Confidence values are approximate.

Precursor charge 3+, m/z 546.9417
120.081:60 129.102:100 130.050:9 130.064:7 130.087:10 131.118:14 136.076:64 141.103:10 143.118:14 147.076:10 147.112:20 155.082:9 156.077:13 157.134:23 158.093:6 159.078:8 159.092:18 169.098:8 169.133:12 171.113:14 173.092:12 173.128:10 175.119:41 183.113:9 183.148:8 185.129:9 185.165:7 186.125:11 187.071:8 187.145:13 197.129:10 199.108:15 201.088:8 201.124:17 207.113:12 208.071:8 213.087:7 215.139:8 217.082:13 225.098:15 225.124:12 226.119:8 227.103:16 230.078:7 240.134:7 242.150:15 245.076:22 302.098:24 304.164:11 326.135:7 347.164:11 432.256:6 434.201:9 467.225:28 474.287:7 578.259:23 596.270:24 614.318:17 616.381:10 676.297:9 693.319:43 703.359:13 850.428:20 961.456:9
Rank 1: AIKGFVTDNPEYER
Match confidence: almost certain
Modifications: none; Molecular formula: C73H111N19O24; Precursor mass error: -1.0 ppm; Backbone bonds with an ion: 7 of 13; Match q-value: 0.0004; Neutral mass: 1637.803 Da
Assigned peaks: 175.119 -> y1 | 304.164 -> y2 | 467.225 -> y3 | 596.270 -> y4 | 693.319 -> y5 | 347.164 -> y5²⁺ | 185.129 -> b2 | 616.381 -> b6 | 158.093 -> y1-NH3 | 578.259 -> y4-H2O | 676.297 -> y5-NH3 | 157.134 -> a2 | 120.081 -> imm(F) | 136.076 -> imm(Y)

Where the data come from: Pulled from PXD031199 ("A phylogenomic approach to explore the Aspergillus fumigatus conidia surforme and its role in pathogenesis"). Recorded for this sample: material: conidial surface peptides (trypsin shaving); medium: potato dextrose agar. Protein cleavage by trypsin. Tandem mass spectra were obtained on Q Exactive HF.